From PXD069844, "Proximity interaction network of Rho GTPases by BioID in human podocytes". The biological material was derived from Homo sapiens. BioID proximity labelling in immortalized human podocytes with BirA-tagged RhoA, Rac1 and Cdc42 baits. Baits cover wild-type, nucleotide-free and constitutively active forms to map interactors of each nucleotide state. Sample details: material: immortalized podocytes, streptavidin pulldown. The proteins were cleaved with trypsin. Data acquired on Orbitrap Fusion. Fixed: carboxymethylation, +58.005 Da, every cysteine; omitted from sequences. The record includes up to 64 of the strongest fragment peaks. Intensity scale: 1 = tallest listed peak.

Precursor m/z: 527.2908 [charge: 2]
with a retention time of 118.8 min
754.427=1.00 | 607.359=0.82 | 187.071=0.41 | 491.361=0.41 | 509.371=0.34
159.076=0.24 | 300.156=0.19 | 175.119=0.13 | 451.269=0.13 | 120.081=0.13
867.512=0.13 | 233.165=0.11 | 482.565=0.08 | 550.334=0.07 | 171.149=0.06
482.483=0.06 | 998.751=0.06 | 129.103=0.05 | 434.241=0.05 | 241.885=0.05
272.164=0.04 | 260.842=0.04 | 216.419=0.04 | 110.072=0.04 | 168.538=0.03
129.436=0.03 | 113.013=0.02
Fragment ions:
Imm-F: 120.081
a2: 159.076
y1: 175.119
b2: 187.071
a3: 272.164
b3: 300.156
y3-NH3: 434.241
y3: 451.269
y4: 550.334
y5: 607.359
y6: 754.427
y7: 867.512
Possible peptides:
- DALFGVYIR	very strong
Modified residues: none | Molecular formula: C50H76N12O13 | Error: +1.5 ppm | Cleavages seen: 6 of 8 | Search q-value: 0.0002 | From protein: Teneurin-2 (TENM2, Q9NT68) | Residues: 488-496